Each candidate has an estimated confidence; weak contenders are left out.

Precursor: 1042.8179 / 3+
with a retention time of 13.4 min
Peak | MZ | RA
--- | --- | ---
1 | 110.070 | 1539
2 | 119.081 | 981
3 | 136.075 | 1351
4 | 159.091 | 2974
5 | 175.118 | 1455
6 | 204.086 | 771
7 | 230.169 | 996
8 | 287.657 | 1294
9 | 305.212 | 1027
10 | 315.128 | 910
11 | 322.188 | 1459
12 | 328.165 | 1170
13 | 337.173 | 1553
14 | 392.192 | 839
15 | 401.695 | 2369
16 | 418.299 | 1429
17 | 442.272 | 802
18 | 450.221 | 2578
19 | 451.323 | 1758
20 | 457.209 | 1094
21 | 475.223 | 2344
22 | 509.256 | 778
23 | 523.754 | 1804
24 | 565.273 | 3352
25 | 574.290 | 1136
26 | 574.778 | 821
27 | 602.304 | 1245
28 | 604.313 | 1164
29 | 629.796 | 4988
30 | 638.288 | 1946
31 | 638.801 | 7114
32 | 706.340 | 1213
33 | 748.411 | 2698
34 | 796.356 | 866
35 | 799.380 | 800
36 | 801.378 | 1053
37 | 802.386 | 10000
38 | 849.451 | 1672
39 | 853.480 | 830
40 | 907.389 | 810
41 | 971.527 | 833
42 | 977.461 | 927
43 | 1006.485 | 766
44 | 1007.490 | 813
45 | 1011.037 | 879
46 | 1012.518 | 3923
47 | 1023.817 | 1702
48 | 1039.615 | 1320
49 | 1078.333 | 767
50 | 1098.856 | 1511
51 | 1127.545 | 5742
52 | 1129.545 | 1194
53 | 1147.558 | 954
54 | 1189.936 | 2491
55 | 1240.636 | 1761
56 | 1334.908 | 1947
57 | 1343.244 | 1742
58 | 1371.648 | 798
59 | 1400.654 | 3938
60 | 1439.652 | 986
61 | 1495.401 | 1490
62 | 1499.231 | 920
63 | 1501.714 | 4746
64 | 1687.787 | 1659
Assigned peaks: 175.118 = y1 +R | 322.188 = y2 +F | 748.411 = y6 | 849.451 = y7 +T | 1012.518 = y8 +Y | 1127.545 = y9 +D | 1240.636 = y10 +I | 1400.654 = y11 +C[Carbamidomethyl] | 1501.714 = y12 +T | 1687.787 = y13 +W | 442.272 = b1 +[TMTpro]-H | 602.304 = b2 +C[Carbamidomethyl] | 337.173 = b3++ +A | 802.386 = b4 +E | 401.695 = b4++ | 450.221 = b5++ +P | 523.754 = b6++ +F | 1147.558 = b7 +T | 574.290 = b7++ | 638.801 = b8++ +E | 1439.652 = b9 +Y | 328.165 = b3-H2O++ | 1129.545 = b7-H2O | 565.273 = b7-H2O++ | 629.796 = b8-H2O++ | 110.070 = imm(H) | 136.075 = imm(Y) | 159.091 = imm(W) | 305.212 = whole tag
Leading candidate: [TMTpro]-HC[Carbamidomethyl]AEPFTEYWTC[Carbamidomethyl]IDYTGQQLFR
Estimated probability: 0.99
Modified residues: a TMTpro tag on the N-terminus, carbamidomethylation on C2 and carbamidomethylation on C12 | Calculated monoisotopic mass: 3125.4336 Da | Precursor mass error: -0.6 ppm | Matched intensity: 65% | Bonds covered: 18 of 21 | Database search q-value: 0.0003 | Source protein: NADH dehydrogenase [ubiquinone] 1 alpha subcomplex subunit 8 (NDUFA8, P51970) | Protein's organism: Homo sapiens | Stretches of unproven order: G17-L20

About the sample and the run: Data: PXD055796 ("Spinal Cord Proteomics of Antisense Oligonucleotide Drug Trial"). Organism(s): Homo sapiens. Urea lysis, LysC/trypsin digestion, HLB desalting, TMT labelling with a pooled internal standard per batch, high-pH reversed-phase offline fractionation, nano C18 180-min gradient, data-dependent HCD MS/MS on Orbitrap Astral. Experimental condition: run type: fraction series; material: spinal cord tissue; extract: high-pH reversed-phase peptide fraction; fraction: 87. Cleaved with trypsin. For these measurements the instrument was Orbitrap Astral and fragmentation was done by HCD.